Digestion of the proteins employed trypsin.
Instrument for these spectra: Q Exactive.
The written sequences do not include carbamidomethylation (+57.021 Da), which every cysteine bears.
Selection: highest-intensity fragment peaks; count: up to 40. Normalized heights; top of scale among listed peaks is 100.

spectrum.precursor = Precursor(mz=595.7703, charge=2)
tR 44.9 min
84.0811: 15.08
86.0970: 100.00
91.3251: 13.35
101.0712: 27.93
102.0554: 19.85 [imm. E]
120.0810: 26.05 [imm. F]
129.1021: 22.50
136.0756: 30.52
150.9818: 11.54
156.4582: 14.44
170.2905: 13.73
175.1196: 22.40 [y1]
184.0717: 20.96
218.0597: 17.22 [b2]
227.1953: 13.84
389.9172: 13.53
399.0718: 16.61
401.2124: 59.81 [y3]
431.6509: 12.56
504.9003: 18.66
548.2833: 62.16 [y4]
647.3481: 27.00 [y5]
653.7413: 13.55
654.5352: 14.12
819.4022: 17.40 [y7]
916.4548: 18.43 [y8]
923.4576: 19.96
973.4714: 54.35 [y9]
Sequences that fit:
1. GCGPGDVFPER (almost certain)
Modified residues: only the fixed ones
Formula: C50H75N15O17S
Bonds covered: 7 of 10
Measured neutral mass: 1189.526 Da
Residues the ladder does not order: G1-C2, G5-D6, P9-E10